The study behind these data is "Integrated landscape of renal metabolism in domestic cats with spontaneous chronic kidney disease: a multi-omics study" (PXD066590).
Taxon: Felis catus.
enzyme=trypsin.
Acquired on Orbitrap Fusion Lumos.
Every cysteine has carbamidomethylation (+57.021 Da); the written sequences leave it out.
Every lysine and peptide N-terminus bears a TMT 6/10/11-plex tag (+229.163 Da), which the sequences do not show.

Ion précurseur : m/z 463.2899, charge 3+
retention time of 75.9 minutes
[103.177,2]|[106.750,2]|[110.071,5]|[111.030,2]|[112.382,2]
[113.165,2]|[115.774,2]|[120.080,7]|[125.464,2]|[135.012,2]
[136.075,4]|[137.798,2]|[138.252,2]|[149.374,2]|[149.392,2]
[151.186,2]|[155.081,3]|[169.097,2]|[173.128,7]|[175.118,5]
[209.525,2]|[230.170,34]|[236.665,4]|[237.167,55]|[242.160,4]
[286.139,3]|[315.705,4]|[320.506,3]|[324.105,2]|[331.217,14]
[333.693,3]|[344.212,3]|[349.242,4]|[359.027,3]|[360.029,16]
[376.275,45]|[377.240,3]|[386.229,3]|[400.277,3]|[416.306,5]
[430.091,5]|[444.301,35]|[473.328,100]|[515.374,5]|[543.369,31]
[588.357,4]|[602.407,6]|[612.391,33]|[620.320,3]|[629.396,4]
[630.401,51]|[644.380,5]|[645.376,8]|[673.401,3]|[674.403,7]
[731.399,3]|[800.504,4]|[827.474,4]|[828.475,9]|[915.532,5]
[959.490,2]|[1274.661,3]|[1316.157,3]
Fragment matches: y1 +K = 376.275, y2 +P = 473.328, y2 2+ = 237.167, y3 +D = 588.357, y4 +G = 645.376, b1 +T = 331.217, b2 +I = 444.301, b3 +V = 543.369, b4 +S = 630.401, b6 +IG = 800.504, b7 +D = 915.532, y6-H2O = 827.474, b4-H2O = 612.391, a2 = 416.306, a3 = 515.374, a4 = 602.407, internal IGD = 286.139, cleaved tag = 230.170
Assignment: TIVSIGDPK [0.99]
Calculated mass: 1386.8488 Da
Explained intensity: 73%
Backbone bonds with an ion: 8 of 8
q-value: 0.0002
Protein match: non-specific serine/threonine protein kinase (PAK2, A0ABI7XA10)
Protein positions: 238-246
Species: Felis catus